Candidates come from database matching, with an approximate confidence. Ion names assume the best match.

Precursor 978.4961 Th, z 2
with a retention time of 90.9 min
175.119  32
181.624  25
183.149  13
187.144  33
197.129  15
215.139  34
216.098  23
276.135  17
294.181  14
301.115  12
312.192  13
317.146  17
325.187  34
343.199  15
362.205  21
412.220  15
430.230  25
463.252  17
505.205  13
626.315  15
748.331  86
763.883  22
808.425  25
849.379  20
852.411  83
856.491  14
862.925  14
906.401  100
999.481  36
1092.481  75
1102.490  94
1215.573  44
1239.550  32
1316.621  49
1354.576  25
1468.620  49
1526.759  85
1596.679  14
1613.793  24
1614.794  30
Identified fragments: 187.144 a2, 197.129 b2-H2O, 215.139 b2, 216.098 internal QS, 294.181 internal PLT-H2O, 312.192 internal PLT, 317.146 internal TQS, 325.187 b3-H2O, 343.199 b3, 362.205 y4, 412.220 b4-H2O, 430.230 b4, 463.252 y5, 626.315 y6, 763.883 y14++, 852.411 y8, 999.481 y9, 1102.490 y10, 1215.573 y11, 1316.621 y12, 1526.759 y14, 1613.793 y15, 1614.794 y15 iso1
Hits:
  ITQSPLTICFPEYTGASK: near certain, 99%
Precursor mass error: +3.4 ppm
Matched intensity: 57%
Bonds covered: 11 of 17
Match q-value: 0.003
Precursor neutral mass: 1954.978 Da
Order not shown by the fragments: I1-T2, P5-L6, P11-E12, G15-K18

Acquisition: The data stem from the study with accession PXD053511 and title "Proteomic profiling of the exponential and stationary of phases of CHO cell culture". The analysed material came from Cricetulus griseus. The sample: strain: CHO-K1GS (non-antibody producing); material: cell pellet; medium: CD FortiCHO with 4 mM L-glutamine; treatment: cycloheximide before harvest; dose: 100 µg/ml for 5 min; time: 96 h (exponential phase). The proteins had been digested by trypsin. Note that the data were acquired on Orbitrap Eclipse with HCD fragmentation.